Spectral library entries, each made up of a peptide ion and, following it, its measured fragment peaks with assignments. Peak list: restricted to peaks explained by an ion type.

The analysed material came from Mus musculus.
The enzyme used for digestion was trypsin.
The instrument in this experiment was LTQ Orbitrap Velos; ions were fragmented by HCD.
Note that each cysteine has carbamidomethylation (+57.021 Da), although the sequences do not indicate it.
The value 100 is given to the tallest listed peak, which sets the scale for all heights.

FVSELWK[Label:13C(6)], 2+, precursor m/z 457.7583
120.081 100 Imm-F
135.123 2 y1-H2O
136.106 2 y1-NH3
153.133 7 y1
159.092 14 Imm-W
217.082 11 SE internal
219.150 39 a2
247.145 4 b2
322.184 2 y2-NH3
330.166 11 SEL internal
339.212 18 y2
452.301 8 y3
516.245 4 SELW internal
668.371 25 y5
767.438 2 y6
Confidence: 0.98

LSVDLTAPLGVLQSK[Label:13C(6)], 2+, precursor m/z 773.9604
153.133 3 y1
159.112 4 SV-CO internal
173.129 12 a2
183.113 3 b2-H2O
183.149 3 PL-CO internal
187.109 6 SV internal
187.144 5 LT-CO internal
197.128 4 LT-H2O internal
201.123 36 b2
211.144 4 PL internal
215.139 4 LT internal
222.155 4 y2-H2O
229.118 4 DL internal
240.165 14 y2
268.166 6 PLG internal
282.182 15 b3-H2O
302.134 34 SVD internal
328.186 3 VDL internal
350.213 4 y3-H2O
351.198 10 y3-NH3
367.234 9 y7-NH3 2+
368.223 4 y3
387.226 4 a4
397.207 4 b4-H2O
415.220 27 b4
480.317 10 PLGVL internal
481.309 39 y4
608.376 9 PLGVLQ internal
637.394 23 y6
847.534 100 y8
918.570 40 y9
1019.619 38 y10
1132.700 6 y11
1247.721 12 y12
Confidence: 0.99

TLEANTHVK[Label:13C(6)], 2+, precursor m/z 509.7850
110.072 5 Imm-H
135.122 2 y1-H2O
136.107 2 y1-NH3
153.133 3 y1
187.144 100 a2
209.140 2 HV-CO internal
215.139 20 b2
237.135 3 HV internal
239.114 1 TH internal
243.134 3 LE internal
252.201 3 y2
338.184 2 THV internal
344.183 2 b3
353.157 2 NTH internal
389.261 7 y3
393.713 3 y7-H2O 2+
416.178 1 EANT internal
424.193 3 ANTH internal
490.308 3 y4
587.324 1 y5-NH3
604.352 4 y5
657.379 1 y6-H2O
675.388 13 y6
786.421 7 y7-H2O
787.411 3 y7-NH3
804.430 31 y7
917.512 1 y8
Confidence: 0.99

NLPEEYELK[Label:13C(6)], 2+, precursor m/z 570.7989
102.055 3 Imm-E
135.123 13 y1-H2O
136.075 7 Imm-Y
136.106 8 y1-NH3
153.133 11 y1
200.140 100 a2
228.134 12 b2
266.217 16 y2
356.145 18 PEE internal
457.235 18 y7 2+
519.207 8 PEEY internal
558.322 7 y4
648.250 15 PEEYE internal
687.371 23 y5
761.334 6 PEEYEL internal
816.404 18 y6
913.461 42 y7
Confidence: 0.99